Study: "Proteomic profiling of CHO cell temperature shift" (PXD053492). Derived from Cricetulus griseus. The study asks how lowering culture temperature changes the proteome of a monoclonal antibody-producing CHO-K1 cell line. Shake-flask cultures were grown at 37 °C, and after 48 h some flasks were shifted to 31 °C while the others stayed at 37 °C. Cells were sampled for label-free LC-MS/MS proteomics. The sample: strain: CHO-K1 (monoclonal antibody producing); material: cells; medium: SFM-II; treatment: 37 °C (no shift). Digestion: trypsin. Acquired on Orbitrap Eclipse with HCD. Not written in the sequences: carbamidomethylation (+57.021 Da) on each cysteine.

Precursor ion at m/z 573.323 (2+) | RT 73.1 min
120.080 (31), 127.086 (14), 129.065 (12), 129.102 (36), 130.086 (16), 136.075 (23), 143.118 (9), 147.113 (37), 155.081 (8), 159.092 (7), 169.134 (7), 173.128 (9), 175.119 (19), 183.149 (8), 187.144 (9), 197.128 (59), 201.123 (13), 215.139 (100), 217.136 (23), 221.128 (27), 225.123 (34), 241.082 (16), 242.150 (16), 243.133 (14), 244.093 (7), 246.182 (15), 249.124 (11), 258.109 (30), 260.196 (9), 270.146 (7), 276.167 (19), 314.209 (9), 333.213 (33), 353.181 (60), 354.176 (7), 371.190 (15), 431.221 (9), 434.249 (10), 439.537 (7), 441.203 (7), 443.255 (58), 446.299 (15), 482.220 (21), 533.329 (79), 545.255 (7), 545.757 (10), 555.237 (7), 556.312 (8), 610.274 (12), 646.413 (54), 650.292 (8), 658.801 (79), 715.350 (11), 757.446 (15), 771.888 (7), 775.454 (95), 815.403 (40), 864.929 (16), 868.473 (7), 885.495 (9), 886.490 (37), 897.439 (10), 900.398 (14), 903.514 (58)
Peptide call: ELQELSLSVK (0.99)
Modifications: none
Elemental formula: C50H88N12O18
Calculated monoisotopic mass: 1144.6340 Da
Intensity explained: 59%
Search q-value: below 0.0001
Peak identities:
120.080 31 unassigned
127.086 14 unassigned
129.065 12 unassigned
129.102 36 y(1)-H2O
130.086 16 y(1)-NH3
136.075 23 unassigned
143.118 9 unassigned
147.113 37 y(1)
155.081 8 unassigned
159.092 7 unassigned
169.134 7 unassigned
173.128 9 LS-CO internal
175.119 19 unassigned
183.149 8 unassigned
187.144 9 unassigned
197.128 59 unassigned
201.123 13 LS internal
215.139 100 a(2)
217.136 23 unassigned
221.128 27 unassigned
225.123 34 b(2)-H2O
241.082 16 unassigned
242.150 16 LQ internal
243.133 14 b(2)
244.093 7 unassigned
246.182 15 y(2)
249.124 11 unassigned
258.109 30 QE internal
260.196 9 unassigned
270.146 7 unassigned
276.167 19 unassigned
314.209 9 LSL internal
333.213 33 y(3)
353.181 60 b(3)-H2O
354.176 7 unassigned
371.190 15 b(3)
431.221 9 unassigned
434.249 10 unassigned
439.537 7 unassigned
441.203 7 unassigned
443.255 58 y(8)-H2O^2
446.299 15 y(4)
482.220 21 b(4)-H2O
533.329 79 y(5)
545.255 7 unassigned
545.757 10 unassigned
555.237 7 unassigned
556.312 8 unassigned
610.274 12 unassigned
646.413 54 y(6)
650.292 8 unassigned
658.801 79 unassigned
715.350 11 unassigned
757.446 15 y(7)-H2O
771.888 7 unassigned
775.454 95 y(7)
815.403 40 unassigned
864.929 16 unassigned
868.473 7 unassigned
885.495 9 y(8)-H2O
886.490 37 y(8)-NH3
897.439 10 unassigned
900.398 14 unassigned
903.514 58 y(8)